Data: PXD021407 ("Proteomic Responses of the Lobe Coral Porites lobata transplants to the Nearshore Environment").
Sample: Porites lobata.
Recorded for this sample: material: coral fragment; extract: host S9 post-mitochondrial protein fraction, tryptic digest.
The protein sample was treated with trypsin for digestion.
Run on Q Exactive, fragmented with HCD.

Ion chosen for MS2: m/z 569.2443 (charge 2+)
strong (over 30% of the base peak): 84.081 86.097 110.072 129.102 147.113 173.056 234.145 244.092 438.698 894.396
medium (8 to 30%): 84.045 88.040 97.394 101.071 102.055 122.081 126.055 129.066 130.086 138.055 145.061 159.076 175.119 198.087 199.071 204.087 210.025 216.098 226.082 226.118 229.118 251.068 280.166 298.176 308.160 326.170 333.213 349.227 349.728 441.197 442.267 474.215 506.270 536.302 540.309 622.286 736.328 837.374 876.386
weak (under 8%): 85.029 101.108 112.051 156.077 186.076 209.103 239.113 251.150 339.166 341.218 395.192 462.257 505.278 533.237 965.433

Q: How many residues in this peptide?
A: Length: 11 residues.

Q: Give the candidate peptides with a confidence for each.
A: DGAGTNC[Carbamidomethyl]EVSK
Probability correct: 99%
Alternative assignments: nothing close

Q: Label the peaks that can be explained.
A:
  84.045 Imm-E-18
  84.081 Imm-K-17
  88.040 a1
  101.071 int. GA-28
  101.108 Imm-K
  102.055 Imm-E
  129.066 int. GA
  129.102 y1-18
  130.086 y1-17
  145.061 a2
  147.113 y1
  159.076 int. GT
  173.056 b2
  216.098 a3
  226.082 b3-18
  229.118 int. EV
  234.145 y2
  244.092 b3
  333.213 y3
  438.698 y8-18^2+
  462.257 y4
  474.215 y9-18^2+
  622.286 y5
  736.328 y6
  837.374 y7
  876.386 y8-18
  894.396 y8
  965.433 y9

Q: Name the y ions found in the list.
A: y1, y2, y3, y4, y5, y6, y7, y8 and y9.

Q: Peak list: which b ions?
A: b2 and b3.

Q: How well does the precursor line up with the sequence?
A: We calculate m/z 569.2457, so the error is -2.4 ppm.